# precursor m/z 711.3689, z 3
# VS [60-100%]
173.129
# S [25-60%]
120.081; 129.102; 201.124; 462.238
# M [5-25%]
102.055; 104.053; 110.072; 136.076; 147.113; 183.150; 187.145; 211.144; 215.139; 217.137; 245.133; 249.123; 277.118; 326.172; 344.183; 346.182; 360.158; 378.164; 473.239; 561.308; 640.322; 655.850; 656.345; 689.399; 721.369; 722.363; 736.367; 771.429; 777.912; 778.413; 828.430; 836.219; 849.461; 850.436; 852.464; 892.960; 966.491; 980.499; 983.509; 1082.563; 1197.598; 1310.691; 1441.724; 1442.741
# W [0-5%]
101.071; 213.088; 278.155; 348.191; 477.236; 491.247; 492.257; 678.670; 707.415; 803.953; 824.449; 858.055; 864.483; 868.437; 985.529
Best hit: SIFETLMLDVMYKVPSMK - 0.99
Calculated mass: 2131.0767 Da; Error: +3.8 ppm; Share of listed intensity explained: 80%; Bonds covered: 15 of 17; Protein's organism: Akkermansia muciniphila; Measured neutral mass: 2131.085 Da
What each peak is:
- 173.129: a(2)
- 120.081: immonium F
- 462.238: y(4)
- 201.124: b(2)
- 129.102: y(1)-H2O
- 1197.598: y(10)
- 828.430: y(14)^2
- 277.118: int FE
- 983.509: y(8)
- 249.123: int FE-CO
- 721.369: y(12)^2
- 852.464: y(7)
- 1310.691: y(11)
- 966.491: y(16)^2
- 378.164: int FET
- 561.308: y(5)
- 360.158: int MLD
- 215.139: int TL
- 1082.563: y(9)
- 689.399: y(6)
- 136.076: immonium Y
- 147.113: y(1)
- 892.960: y(15)^2
- 778.413: y(13)^2+i
- 777.912: y(13)^2
- 655.850: y(11)^2
- 104.053: immonium M
- 245.133: int LM
- 1441.724: y(12)
- 344.183: int ETL
- 187.145: int TL-CO
- 326.172: int ETL-H2O
- 102.055: immonium E
- 346.182: int TLM
- 217.137: int LM-CO
- 348.191: b(3)
- 491.247: int IFET
- 278.155: y(2)
- 492.257: y(8)^2
- 477.236: b(4)

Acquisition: This sample is of Akkermansia muciniphila ATCC BAA-835 origin. The protease used was trypsin. Measured on Orbitrap Exploris 480 (HCD).